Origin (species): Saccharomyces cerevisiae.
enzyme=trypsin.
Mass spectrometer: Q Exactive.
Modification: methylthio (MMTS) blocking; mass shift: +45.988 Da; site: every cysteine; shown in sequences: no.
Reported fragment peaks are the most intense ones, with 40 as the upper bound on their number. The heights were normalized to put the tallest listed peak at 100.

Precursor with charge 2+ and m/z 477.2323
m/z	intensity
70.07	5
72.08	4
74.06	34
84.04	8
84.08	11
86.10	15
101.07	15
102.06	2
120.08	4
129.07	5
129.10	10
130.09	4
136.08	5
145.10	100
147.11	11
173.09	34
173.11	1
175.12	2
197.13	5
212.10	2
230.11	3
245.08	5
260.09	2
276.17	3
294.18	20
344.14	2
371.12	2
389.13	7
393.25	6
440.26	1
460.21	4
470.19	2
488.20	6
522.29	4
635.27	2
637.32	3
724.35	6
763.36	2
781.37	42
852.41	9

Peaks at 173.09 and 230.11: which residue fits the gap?
Observed difference: 57.02. Matching residue: glycine (G). Residue mass: 57.02.

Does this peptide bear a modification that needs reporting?
None to report.

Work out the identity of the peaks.
147.11 is y1; 294.18 is y2; 393.25 is y3; 522.29 is y4; 637.32 is y5; 724.35 is y6; 781.37 is y7; 852.41 is y8; 173.09 is b2; 230.11 is b3; 129.10 is y1-H2O; 130.09 is y1-NH3; 276.17 is y2-H2O; 763.36 is y7-H2O; 212.10 is b3-H2O; 74.06 is a1; 145.10 is a2; 101.07 is AG-CO internal; 129.07 is AG internal; 245.08 is DE internal; 260.09 is GSD internal; 344.14 is DEV internal; 389.13 is GSDE internal; 72.08 is imm. V; 84.04 is imm. E-H2O; 84.08 is imm. K-NH3; 102.06 is imm. E; 120.08 is imm. F

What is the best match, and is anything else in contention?
#1 TAGSDEVFK, 99%

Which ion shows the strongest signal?
That's a2 at m/z 145.10, in other words the first 2 residues (TA), charge 1+, minus CO.

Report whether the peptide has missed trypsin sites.
No, none.